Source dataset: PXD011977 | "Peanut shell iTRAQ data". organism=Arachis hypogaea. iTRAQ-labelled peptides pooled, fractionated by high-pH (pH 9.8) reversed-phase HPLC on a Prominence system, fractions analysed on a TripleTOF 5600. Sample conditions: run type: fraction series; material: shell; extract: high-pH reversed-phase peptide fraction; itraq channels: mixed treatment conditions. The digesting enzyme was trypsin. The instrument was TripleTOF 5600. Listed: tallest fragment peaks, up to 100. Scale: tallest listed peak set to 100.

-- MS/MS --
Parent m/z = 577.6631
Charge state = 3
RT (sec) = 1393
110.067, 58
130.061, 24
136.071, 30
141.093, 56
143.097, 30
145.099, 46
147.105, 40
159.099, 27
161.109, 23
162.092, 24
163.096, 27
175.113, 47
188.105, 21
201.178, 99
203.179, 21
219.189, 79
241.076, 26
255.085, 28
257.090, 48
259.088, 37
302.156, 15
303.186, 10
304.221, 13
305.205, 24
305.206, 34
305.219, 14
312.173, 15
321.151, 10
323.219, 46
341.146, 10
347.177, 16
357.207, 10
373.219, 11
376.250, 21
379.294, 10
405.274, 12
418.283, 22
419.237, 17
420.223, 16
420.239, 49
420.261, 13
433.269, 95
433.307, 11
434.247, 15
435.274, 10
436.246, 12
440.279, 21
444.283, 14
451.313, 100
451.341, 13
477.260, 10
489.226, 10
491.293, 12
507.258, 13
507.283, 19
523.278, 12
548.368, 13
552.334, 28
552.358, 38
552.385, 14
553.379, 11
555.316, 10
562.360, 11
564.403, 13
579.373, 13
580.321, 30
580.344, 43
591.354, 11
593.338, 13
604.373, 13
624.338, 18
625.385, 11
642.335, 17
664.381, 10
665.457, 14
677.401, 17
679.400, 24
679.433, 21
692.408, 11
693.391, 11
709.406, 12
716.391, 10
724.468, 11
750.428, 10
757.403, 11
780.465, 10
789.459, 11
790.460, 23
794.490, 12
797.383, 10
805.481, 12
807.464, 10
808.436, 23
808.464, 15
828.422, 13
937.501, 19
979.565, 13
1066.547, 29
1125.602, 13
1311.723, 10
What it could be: {"[iTRAQ8plex]-QFVEEELTK[iTRAQ8plex]": "99%"}
Modified residues: an iTRAQ 8-plex tag on the N-terminus and an iTRAQ 8-plex tag on K9 | Calculated mass: 1729.9712 Da | Error: -2.1 ppm | Share of listed intensity explained: 20% | Neutral mass: 1729.967 Da
Matched peaks: 451.313: y1 | 433.269: b1 | 580.344: b2 | 552.358: y2 | 1066.547: b6 | 552.334: a2 | 679.400: b3 | 937.501: b5 | 808.464: b4 | 665.457: y3 | 405.274: a1 | 794.490: y4 | 433.307: y1-H2O